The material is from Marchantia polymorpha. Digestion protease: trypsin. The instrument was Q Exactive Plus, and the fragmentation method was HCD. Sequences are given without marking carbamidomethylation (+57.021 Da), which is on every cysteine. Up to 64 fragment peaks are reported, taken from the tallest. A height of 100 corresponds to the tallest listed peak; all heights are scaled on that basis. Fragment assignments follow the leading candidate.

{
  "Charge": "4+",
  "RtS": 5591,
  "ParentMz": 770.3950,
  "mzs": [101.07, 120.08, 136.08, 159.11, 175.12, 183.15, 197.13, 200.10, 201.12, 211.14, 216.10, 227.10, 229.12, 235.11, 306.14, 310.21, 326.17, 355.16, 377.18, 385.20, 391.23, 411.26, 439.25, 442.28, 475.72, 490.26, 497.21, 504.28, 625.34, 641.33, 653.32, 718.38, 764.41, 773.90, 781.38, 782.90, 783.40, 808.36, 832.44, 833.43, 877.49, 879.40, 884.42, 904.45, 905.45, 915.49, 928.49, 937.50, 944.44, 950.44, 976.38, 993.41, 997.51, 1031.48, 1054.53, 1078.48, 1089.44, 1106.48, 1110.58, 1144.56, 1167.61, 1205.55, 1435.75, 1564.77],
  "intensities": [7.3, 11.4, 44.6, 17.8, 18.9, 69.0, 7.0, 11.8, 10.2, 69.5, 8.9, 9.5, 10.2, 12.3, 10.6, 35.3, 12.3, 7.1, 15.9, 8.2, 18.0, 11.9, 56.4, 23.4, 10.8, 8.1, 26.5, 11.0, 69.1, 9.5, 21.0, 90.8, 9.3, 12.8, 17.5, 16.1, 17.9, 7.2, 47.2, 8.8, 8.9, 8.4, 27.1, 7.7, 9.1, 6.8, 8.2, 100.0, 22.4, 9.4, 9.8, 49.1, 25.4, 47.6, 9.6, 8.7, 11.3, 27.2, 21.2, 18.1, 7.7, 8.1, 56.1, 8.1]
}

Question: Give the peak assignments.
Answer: 175.12 (y1+ +R), 504.28 (y4+ +SIE), 641.33 (y5+ +H), 385.20 (y7++ +GA), 884.42 (y8+ +D), 997.51 (y9+ +L), 1110.58 (y10+ +L), 1435.75 (y13+ +PEV), 718.38 (y13++), 782.90 (y14++ +E), 832.44 (y15++ +V), 937.50 (y17++ +PI), 625.34 (y17+++), 235.11 (b2+ +YA), 306.14 (b3+ +A), 993.41 (b9+), 1106.48 (b10+ +L), 1205.55 (b11+ +V), 773.90 (y14-H2O++), 928.49 (y17-H2O++), 976.38 (b9-NH3+), 183.15 (int(PI-CO)), 197.13 (int(VP)), 201.12 (int(SI)), 211.14 (int(PI)), 227.10 (int(EP)), 229.12 (int(VE)), 310.21 (int(LVP)), 326.17 (int(VEP)), 439.25 (int(PIVE)), 101.07 (Q immonium), 136.08 (Y immonium), 783.40 (y14++ isotope)

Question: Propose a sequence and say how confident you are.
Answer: YAAICQDNGLVPIVEPEVLLDGAHSIER
Probability correct: 99%

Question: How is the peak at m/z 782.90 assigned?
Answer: m/z 782.90 corresponds to y14++, i.e. the last 14 residues (EPEVLLDGAHSIER), charge 2+.